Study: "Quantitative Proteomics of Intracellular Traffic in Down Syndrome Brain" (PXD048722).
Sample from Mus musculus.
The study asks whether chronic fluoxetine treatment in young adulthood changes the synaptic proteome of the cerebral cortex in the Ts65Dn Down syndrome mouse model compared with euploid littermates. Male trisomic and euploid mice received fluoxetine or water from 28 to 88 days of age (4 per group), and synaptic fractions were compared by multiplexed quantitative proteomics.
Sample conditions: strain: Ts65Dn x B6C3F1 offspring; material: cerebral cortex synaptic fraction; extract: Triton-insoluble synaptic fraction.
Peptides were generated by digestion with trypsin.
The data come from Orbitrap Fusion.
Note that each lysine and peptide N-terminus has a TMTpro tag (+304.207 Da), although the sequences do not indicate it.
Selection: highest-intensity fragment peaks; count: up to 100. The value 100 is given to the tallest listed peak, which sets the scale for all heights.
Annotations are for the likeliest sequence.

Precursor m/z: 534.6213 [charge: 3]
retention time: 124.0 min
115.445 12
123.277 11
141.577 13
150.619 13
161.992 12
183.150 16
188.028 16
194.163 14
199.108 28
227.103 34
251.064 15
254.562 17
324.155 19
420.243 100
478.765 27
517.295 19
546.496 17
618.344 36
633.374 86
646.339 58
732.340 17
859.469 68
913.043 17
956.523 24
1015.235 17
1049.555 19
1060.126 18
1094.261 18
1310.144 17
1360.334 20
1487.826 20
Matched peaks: 633.374: y5, 859.469: y7, 956.523: y8, 478.765: y8²⁺, 420.243: b1, 517.295: b2, 646.339: b3, 618.344: a3, 199.108: internal PE-CO, 227.103: internal PE, 324.155: internal PEP
Candidate: DPEPPEPLTFR
ID confidence: high
Precursor mass error: -0.1 ppm
Explained intensity: 61%
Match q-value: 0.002
Species: Mus musculus
Observed mass: 1600.842 Da